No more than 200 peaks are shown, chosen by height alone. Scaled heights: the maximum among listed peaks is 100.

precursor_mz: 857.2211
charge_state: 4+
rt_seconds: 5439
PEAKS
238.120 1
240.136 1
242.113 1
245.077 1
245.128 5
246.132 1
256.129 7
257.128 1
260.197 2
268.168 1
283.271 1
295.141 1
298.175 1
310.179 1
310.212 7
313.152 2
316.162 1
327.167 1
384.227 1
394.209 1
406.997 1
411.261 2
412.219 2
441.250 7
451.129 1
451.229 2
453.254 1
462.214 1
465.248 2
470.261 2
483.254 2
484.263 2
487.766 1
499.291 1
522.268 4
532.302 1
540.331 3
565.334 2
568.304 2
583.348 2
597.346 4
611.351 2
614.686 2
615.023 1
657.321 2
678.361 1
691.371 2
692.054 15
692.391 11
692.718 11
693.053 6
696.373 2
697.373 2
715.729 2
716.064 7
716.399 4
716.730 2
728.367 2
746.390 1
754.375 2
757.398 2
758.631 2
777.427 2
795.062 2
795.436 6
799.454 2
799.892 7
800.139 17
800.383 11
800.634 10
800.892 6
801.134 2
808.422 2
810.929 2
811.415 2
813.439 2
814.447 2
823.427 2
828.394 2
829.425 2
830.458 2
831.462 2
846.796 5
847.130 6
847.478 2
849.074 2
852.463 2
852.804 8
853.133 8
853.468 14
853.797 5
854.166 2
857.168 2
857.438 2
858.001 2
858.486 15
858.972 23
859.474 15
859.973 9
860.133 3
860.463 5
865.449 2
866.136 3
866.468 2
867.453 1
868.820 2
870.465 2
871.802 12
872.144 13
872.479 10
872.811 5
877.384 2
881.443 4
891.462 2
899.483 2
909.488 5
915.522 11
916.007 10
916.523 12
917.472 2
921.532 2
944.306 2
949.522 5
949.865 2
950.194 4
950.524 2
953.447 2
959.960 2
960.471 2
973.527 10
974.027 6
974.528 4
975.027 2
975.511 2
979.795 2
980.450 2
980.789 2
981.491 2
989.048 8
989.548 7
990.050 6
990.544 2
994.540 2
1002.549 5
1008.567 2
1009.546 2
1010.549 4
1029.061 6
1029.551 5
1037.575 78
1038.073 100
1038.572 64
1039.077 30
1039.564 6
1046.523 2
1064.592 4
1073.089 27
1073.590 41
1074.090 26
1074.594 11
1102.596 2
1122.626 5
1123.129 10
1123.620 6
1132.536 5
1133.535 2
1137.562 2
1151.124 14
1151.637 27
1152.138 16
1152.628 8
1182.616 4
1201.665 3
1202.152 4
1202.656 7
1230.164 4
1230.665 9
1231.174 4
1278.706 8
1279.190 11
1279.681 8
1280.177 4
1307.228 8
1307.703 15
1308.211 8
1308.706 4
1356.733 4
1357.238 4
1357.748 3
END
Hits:
#1 ATTPVIMVGPGTGVAPFIGFIQERAWLRQQGK: fairly high
Molecular formula: C157H249N43O41S
Calculated mass: 3424.8442 Da
Mass error: +3.2 ppm
Order taken from the database: A1-V5, F17-I18, F20-A25, W26-K32
Identified fragments: y17++ M+1 (1038.073) | y17++ (1037.575) | y17++ M+2 (1038.572) | y18++ M+1 (1073.590) | y17++ M+3 (1039.077) | y18++ (1073.089) | y18++ M+2 (1074.090) | y14++ (858.972) | y17+++ (692.054) | y14++ M+1 (859.474) | y23+++ M+2 (853.468) | y20++ (1151.124) | y24+++ M+1 (872.144) | y7 M+1 (916.523) | y24+++ (871.802) | y18++ M+3 (1074.594) | y7 (915.522) | y17+++ M+1 (692.391) | y19++ M+1 (1123.129) | y24+++ M+2 (872.479) | y14++ M+2 (859.973) | y22++ M+1 (1230.665) | y16++ (989.048) | y24++ (1307.228) | y23+++ M+1 (853.133) | y23++ (1278.706) | y23+++ (852.804) | internal-PVI (310.212) | y16++ M+1 (989.548) | b3-H2O (256.129) | b8-H2O (795.436) | y16++ M+2 (990.050) | y17-NH3++ (1029.061) | y19++ (1122.626) | y23+++ M+3 (853.797) | internal-PF (245.128) | y24+++ M+3 (872.811) | b10-H2O (949.522) | internal-PVIMVG (597.346) | y22++ (1230.164) | b13 (1182.616) | y25++ M+1 (1357.238) | y22++ M+2 (1231.174) | y25++ (1356.733) | y18-NH3++ (1064.592) | y21++ (1201.665) | y25++ M+2 (1357.748) | b9-H2O (852.463) | internal-PGTGVA (483.254) | b6 (583.348) | internal-PGTGV (412.219) | b6-H2O (565.334) | b10-H2O M+1 (950.524) | y16++ M+3 (990.544) | b7-H2O (696.373) | y13++ (830.458) | internal-TPVI (411.261) | b5 (470.261) | b8 M+1 (814.447) | y18+++ (715.729) | b8 (813.439) | b7-H2O M+1 (697.373) | internal-GPGT (313.152) | internal-FIGF (465.248) | y11-H2O++ (691.371) | b9 (870.465) | internal-TPV (298.175) | internal-VAP (268.168) | internal-PF M+1 (246.132)

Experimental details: Sample: Homo sapiens. Conditions of this sample: strain: U2OS; treatment: untreated; time: 0 h; extract: His10-SUMO-2 conjugate purification (denaturing). Digestion of the proteins employed trypsin. For these spectra the fragmentation method was HCD.